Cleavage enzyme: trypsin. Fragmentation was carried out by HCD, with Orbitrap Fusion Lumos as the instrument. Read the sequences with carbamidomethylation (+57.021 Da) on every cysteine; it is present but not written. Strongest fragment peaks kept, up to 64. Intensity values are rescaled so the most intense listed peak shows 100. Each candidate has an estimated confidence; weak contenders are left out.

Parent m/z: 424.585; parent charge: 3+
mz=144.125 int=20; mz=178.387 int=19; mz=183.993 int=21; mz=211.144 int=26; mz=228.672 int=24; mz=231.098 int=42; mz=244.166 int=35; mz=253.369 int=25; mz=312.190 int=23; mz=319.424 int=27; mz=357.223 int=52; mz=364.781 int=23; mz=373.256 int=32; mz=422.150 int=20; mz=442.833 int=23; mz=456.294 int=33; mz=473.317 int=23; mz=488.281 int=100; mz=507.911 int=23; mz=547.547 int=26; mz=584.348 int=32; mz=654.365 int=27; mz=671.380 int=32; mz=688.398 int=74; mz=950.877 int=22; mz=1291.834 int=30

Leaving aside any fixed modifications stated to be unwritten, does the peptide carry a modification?
None.

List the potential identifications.
RVTVQSLDVVR - 99%

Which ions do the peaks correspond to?
b(3) 357.223, y(3) 373.256, b(4) 456.294, y(4) 488.281, b(5) 584.348, b(6)-NH3 654.365, b(6) 671.380, y(6) 688.398

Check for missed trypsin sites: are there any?
Uncut after R1; total 1.

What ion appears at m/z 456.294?
At m/z 456.294 the ion is b(4), which denotes the first 4 residues (RVTV), charge 1+.

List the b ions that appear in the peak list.
b3, b4, b5 and b6.

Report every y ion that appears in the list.
y3, y4 and y6.